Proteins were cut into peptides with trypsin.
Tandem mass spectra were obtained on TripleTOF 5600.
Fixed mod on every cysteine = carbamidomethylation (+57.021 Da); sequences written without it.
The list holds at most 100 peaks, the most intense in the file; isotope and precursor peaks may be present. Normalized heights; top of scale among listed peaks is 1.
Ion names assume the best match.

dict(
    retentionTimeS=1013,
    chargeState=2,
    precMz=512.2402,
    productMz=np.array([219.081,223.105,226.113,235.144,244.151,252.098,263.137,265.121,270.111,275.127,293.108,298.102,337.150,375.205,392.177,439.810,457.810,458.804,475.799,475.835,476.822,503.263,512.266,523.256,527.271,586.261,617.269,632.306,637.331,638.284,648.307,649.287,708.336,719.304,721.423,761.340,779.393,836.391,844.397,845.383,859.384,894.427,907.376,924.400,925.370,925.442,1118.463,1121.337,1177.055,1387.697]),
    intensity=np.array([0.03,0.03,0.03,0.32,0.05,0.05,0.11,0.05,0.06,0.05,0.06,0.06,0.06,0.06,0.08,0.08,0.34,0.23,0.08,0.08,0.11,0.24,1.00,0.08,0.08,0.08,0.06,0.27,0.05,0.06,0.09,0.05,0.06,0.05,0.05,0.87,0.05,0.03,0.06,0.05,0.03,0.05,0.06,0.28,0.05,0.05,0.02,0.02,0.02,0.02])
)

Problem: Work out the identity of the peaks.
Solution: y6 at 761.340; a2 at 235.144; y7 at 924.400; y5 at 632.306; y4 at 503.263; b2 at 263.137; b3 at 392.177; y3 at 375.205; y7-NH3 at 907.376; b5 at 649.287

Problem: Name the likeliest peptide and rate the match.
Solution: VYEEQAER
Assignment confidence: 0.99

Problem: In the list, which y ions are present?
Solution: y3, y4, y5, y6 and y7.

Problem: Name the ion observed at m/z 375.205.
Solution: That peak, m/z 375.205, is y3: the last 3 residues (AER), charge 1+.

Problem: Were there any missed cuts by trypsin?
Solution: The peptide contains none.